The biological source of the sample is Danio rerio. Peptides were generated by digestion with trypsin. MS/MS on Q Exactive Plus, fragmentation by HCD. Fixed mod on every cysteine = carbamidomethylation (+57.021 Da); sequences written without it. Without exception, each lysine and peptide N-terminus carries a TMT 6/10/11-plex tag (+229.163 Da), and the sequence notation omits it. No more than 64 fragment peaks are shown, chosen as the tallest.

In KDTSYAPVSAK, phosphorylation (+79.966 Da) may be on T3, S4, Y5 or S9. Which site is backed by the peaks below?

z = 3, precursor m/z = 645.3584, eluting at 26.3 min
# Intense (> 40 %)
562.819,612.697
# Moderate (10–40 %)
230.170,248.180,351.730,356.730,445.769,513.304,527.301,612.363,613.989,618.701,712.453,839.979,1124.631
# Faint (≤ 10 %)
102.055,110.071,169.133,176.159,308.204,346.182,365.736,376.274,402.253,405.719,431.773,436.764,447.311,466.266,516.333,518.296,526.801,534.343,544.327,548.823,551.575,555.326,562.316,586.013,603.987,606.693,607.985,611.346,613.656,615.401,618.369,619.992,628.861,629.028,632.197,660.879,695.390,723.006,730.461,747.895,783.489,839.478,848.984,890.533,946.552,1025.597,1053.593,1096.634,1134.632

S9 fits b5²⁺ at 527.301, b6²⁺ at 562.819 and b6 at 1124.631; the alternative, Y5, fails to. Placement on S9 fits b5²⁺ at 527.301, b6²⁺ at 562.819 and b6 at 1124.631; placement on S4 does not. The ions b5²⁺ at 527.301, b6²⁺ at 562.819 and b6 at 1124.631 fit S9 and not T3. So it is S9: KDTSYAPVS[+79.9663]AK.

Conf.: high, 99%
Identified fragments: y1 (376.274), y2 (447.311), y5²⁺ (405.719), b2²⁺ (351.730), b3²⁺ (402.253), b4 (890.533), b4²⁺ (445.769), b5 (1053.593), b5²⁺ (527.301), b6 (1124.631), b6²⁺ (562.819), b7²⁺ (611.346), b8²⁺ (660.879), y3-H3PO4 (516.333), y4-H3PO4 (615.401), y4-H3PO4²⁺ (308.204), y5-H3PO4 (712.453), y5-H3PO4²⁺ (356.730), y6-H3PO4 (783.489), y7-H3PO4 (946.552), y9-H3PO4 (1134.632), b4-H2O²⁺ (436.764), b5-H2O²⁺ (518.296), b9-H3PO4²⁺ (695.390), a5 (1025.597), a6 (1096.634), p-H3PO4³⁺ (612.697), intact tag (230.170)